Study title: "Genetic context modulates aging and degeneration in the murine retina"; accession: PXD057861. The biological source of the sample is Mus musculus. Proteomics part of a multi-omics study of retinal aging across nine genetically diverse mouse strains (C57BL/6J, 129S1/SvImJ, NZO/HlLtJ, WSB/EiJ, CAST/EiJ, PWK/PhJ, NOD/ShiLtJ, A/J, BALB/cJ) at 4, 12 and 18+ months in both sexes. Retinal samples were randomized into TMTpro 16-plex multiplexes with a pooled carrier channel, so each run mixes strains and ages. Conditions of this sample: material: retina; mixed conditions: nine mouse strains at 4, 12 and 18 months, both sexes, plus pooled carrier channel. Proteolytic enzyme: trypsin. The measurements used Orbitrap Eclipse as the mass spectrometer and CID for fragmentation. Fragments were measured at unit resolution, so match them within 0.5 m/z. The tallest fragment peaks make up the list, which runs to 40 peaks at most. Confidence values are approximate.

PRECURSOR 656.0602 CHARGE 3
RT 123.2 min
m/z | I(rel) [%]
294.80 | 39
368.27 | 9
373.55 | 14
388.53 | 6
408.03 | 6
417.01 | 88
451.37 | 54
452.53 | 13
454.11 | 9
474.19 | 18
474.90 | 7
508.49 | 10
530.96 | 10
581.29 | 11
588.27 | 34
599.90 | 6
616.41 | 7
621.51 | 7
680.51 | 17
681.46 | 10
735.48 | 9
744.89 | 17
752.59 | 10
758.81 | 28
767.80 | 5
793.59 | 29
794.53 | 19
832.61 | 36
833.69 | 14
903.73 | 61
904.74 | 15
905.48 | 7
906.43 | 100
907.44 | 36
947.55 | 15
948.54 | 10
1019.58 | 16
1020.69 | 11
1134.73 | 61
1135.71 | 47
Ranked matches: {"[TMTpro]-FEVILIDPFHK[TMTpro]": 0.99}
Mods: a TMTpro tag on the N-terminus and a TMTpro tag on K11; Error: +0.2 ppm; Bonds covered: 9 of 10; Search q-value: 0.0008; Source protein: Large ribosomal subunit protein eL15 (Rpl15, Q9CZM2); Protein positions: 130-140
Fragment matches: y1 451.37, y2 588.27, y2^2+ 294.80, y3 735.48, y3^2+ 368.27, y4 832.61, y4^2+ 417.01, y5 947.55, y5^2+ 474.19, y6^2+ 530.96, b2 581.29, b3 680.51, b4 793.59, b5 906.43, b5^2+ 454.11, b6 1019.58, b7 1134.73, b8^2+ 616.41, b10^2+ 758.81, y1 iso1 452.53, b4 iso1 794.53, y4 iso1 833.69, b5 iso1 907.44, y5 iso1 948.54, b6 iso1 1020.69, b7 iso1 1135.71